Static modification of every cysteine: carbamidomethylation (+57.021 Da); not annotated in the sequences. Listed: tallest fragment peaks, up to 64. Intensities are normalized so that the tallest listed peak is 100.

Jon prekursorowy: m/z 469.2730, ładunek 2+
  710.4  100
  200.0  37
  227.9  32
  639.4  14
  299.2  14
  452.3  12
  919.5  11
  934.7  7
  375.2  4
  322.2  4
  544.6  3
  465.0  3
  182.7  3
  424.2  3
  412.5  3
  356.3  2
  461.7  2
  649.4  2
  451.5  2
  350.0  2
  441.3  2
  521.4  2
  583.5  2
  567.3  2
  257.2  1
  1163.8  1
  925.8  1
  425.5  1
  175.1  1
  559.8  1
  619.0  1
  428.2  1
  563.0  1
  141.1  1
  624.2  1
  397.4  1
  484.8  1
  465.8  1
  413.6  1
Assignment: NIAGIFFR, very strong
Chemical formula: C45H68N12O10
Calculated monoisotopic mass: 936.5181 Da
Error: +14.2 ppm
Cleavages seen: 6 of 7
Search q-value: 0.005
Protein match: Formylmethanofuran dehydrogenase subunit E domain-containing protein (dnm_057640, A0A975BQA2)
Location: 291-298
Taxon: Desulfonema magnum
Order taken from the database: I5-F6
Peak annotations:
ion	m/z
y1	175.1
y2	322.2
y5	639.4
y6	710.4
y7(2+)	412.5
b3	299.2
b4	356.3
b5-NH3	452.3
a2	200.0

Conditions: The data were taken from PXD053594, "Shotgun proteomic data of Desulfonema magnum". The sample analysed here came from Desulfonema magnum str. Montpellier. The sample: material: cells; medium: 3-phenylpropanoate; extract: whole-cell lysate, in-solution tryptic digest (shotgun). Proteins were proteolysed with trypsin. Data acquired on Bruker Daltonics amaZon series. Expect fragment mass errors of up to 0.5 m/z.